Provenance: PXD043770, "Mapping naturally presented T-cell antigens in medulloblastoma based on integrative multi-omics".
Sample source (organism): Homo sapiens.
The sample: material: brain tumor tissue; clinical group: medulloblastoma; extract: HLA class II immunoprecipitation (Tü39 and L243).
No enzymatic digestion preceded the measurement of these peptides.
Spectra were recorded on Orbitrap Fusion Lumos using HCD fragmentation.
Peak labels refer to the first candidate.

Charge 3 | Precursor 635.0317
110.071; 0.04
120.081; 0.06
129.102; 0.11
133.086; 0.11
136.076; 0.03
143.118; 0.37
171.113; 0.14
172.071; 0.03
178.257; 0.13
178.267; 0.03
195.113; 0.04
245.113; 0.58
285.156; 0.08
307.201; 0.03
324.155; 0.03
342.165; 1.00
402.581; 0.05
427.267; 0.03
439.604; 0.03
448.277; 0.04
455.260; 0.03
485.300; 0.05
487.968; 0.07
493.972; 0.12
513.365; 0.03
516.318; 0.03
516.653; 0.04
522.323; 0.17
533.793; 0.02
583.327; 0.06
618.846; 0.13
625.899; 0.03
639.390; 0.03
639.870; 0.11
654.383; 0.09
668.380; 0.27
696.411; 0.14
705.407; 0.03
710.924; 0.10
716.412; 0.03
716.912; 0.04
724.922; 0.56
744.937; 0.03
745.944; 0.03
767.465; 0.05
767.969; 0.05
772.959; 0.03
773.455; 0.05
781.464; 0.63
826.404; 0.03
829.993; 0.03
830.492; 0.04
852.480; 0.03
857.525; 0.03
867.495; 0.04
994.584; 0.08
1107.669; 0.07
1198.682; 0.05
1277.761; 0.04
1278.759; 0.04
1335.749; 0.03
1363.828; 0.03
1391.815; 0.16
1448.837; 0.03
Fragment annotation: [(245.113, "y2 +PE"), (342.165, "y3 +P"), (1198.682, "y10"), (171.113, "b2 +AV"), (285.156, "b3 +N"), (455.260, "b5 +GI"), (705.407, "b7 +LH"), (852.480, "b8 +F"), (618.846, "b11++ +IDR"), (1335.749, "b12 +V"), (668.380, "b12++"), (1448.837, "b13 +L"), (724.922, "b13++"), (781.464, "b14++ +L"), (829.993, "b15++ +P"), (324.155, "y3-H2O"), (716.412, "b13-NH3++"), (143.118, "a2"), (427.267, "a5"), (172.071, "int NG"), (195.113, "int PP"), (110.071, "imm H"), (120.081, "imm F"), (716.912, "b13-NH3++ 13C"), (830.492, "b15++ 13C")]
Putative IDs:
  AVNGILHFIDRVLLPPE | 99%
Modifications: none
Formula: C89H143N23O23
Calculated monoisotopic mass: 1902.0727 Da
Explained intensity: 64%
Bond coverage: 10 of 16